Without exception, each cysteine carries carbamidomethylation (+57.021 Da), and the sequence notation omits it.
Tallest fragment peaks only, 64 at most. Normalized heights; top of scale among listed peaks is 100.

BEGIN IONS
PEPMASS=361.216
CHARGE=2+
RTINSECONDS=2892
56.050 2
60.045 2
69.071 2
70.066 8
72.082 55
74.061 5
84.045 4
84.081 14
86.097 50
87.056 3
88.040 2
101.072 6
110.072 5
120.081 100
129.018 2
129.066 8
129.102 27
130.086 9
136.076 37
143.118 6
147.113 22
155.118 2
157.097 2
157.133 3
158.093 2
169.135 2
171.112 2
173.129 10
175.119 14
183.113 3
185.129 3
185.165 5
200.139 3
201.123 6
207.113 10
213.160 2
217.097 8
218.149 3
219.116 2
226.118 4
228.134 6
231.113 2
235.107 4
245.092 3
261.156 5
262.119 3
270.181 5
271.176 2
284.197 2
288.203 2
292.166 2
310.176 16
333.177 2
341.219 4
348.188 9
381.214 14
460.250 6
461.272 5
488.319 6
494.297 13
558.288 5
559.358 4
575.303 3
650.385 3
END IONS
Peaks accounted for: 72.082 -> immonium V | 86.097 -> immonium L/I | 136.076 -> immonium Y | 129.102 -> y1-H2O | 147.113 -> y1 | 310.176 -> y2 | 84.081 -> immonium K-NH3 | 381.214 -> y3 | 494.297 -> y4 | 207.113 -> int(AY-CO) | 130.086 -> y1-NH3 | 129.066 -> b2 | 228.134 -> b3 | 101.072 -> a2 | 185.165 -> int(VI-CO) | 270.181 -> int(GVI) | 341.219 -> b4 | 235.107 -> int(AY) | 200.139 -> a3 | 157.133 -> int(IA-CO) | 650.385 -> y6 | 185.129 -> int(IA) | 213.160 -> int(VI) | 284.197 -> int(VIA) | 292.166 -> y2-H2O | 157.097 -> int(GV)
Best hit: AGVIAYK
ID confidence: confident
PTMs: none; Molecular formula: C34H56N8O9; Explained intensity: 56%; Bonds covered: 6 of 6; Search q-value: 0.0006; Precursor neutral mass: 720.417 Da

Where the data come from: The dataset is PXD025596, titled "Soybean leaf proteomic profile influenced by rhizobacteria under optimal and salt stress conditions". Sample origin: Glycine max. The sample: material: leaf; setting: growth chamber, vermiculite; time: 28 days after planting. Proteins were proteolysed with trypsin. Mass spectrometer used: Q Exactive HF.